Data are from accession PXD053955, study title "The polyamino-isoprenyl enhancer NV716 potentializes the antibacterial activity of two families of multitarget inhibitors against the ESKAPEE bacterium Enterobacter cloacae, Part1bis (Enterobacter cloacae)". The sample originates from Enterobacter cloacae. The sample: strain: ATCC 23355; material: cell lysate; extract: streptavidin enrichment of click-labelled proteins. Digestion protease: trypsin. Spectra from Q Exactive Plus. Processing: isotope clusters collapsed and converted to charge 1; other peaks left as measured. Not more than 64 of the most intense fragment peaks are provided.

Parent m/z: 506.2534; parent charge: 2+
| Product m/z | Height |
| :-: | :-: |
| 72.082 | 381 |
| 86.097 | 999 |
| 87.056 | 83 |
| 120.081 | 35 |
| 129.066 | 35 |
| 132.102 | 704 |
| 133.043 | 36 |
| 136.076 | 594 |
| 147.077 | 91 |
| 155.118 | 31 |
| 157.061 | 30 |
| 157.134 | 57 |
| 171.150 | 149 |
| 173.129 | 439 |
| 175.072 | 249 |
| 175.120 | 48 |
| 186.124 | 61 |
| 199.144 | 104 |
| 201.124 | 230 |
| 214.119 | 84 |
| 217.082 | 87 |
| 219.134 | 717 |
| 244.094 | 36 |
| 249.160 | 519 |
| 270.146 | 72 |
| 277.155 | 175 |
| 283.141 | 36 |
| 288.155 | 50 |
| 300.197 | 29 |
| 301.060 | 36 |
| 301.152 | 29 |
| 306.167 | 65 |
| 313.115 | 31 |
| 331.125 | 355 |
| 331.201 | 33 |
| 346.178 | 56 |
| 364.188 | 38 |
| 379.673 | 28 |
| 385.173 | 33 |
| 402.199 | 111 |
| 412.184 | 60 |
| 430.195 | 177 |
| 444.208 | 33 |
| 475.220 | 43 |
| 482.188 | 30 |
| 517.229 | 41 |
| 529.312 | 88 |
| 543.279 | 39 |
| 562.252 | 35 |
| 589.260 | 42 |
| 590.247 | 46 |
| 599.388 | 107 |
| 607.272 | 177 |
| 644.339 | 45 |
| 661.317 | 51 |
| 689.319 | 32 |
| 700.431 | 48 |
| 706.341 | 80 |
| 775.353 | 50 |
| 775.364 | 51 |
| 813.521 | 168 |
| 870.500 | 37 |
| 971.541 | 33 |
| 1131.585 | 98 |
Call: YLSENVSSL (secure)
Mods: none
Theoretical neutral mass: 1010.4920 Da
Mass error: +0.2 ppm
Explained intensity: 74%
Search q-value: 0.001
Identified fragments:
- V immonium, 72.082
- L/I immonium, 86.097
- N immonium, 87.056
- y1, 132.102
- Y immonium, 136.076
- internal SS-CO, 147.077
- internal SS-H2O, 157.061
- internal SS, 175.072
- internal NV-CO, 186.124
- y2-H2O, 201.124
- internal NV, 214.119
- internal SE, 217.082
- y2, 219.134
- internal EN, 244.094
- a2, 249.160
- b2, 277.155
- internal NVS-H2O, 283.141
- y3-H2O, 288.155
- internal NVS, 301.152
- y3, 306.167
- internal SEN-H2O, 313.115
- internal SEN, 331.125
- b3-H2O, 346.178
- b3, 364.188
- internal SENV, 430.195
- internal LSEN, 444.208
- b4-H2O, 475.220
- b5-H2O, 589.260
- b5-NH3, 590.247
- b5, 607.272
- b6-NH3, 689.319
- b6, 706.341
- b7-H2O, 775.364